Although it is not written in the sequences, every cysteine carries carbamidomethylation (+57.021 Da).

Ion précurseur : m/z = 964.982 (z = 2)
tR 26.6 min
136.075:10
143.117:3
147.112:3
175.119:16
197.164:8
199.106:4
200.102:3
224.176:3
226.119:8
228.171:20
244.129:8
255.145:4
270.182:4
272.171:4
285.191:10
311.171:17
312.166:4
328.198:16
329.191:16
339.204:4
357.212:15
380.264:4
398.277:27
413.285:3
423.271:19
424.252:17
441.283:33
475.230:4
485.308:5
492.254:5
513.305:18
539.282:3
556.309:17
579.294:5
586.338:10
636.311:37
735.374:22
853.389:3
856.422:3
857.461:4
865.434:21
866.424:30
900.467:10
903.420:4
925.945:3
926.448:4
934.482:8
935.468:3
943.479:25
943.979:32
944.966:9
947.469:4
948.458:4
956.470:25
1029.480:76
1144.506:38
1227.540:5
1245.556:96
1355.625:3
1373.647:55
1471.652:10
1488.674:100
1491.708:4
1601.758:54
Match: (carb)-GVKIDKTDYMVGSYGPR
Est. probability: 0.99
Matched intensity: 80%; Backbone bonds with an ion: 15 of 16; Protein: Rho GDP-dissociation inhibitor 1 (ARHGDIA, P52565); Residues: 136-152; Species: Homo sapiens; Neutral mass: 1927.949 Da; Order not fixed by the main ion series: G1-V2
Peak labels:
136.075:10 Imm-Y
143.117:3 none
147.112:3 none
175.119:16 y1
197.164:8 none
199.106:4 none
200.102:3 b2
224.176:3 none
226.119:8 none
228.171:20 internal VK
244.129:8 internal DK
255.145:4 y2-NH3
270.182:4 none
272.171:4 y2
285.191:10 none
311.171:17 b3-NH3
312.166:4 y3-NH3
328.198:16 b3
329.191:16 y3
339.204:4 none
357.212:15 internal KID
380.264:4 none
398.277:27 none
413.285:3 a4
423.271:19 b4-H2O
424.252:17 b4-NH3
441.283:33 b4
475.230:4 y4-NH3
485.308:5 internal KIDK
492.254:5 y4
513.305:18 none
539.282:3 b5-NH3
556.309:17 b5
579.294:5 y5
586.338:10 none
636.311:37 y6
735.374:22 y7
853.389:3 none
856.422:3 y15-H2O++
857.461:4 none
865.434:21 y15++
866.424:30 y8
900.467:10 b8
903.420:4 none
925.945:3 none
926.448:4 none
934.482:8 none
935.468:3 none
943.479:25 none
943.979:32 none
944.966:9 none
947.469:4 none
948.458:4 none
956.470:25 p-NH3++
1029.480:76 y9
1144.506:38 y10
1227.540:5 y11-H2O
1245.556:96 y11
1355.625:3 y12-H2O
1373.647:55 y12
1471.652:10 y13-NH3
1488.674:100 y13
1491.708:4 none
1601.758:54 y14

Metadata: The biological material was derived from Homo sapiens. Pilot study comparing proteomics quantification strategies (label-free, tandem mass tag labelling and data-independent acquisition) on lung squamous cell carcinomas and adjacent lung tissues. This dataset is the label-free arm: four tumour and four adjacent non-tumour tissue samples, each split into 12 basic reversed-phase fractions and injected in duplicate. The sample: material: lung tissue; clinical group: lung squamous cell carcinoma tumor; method: label-free LC-MS/MS, Q Exactive, basic reversed-phase fractionation; fraction: bRPLC fraction 07. enzyme=trypsin. The experiment used HCD for fragmentation.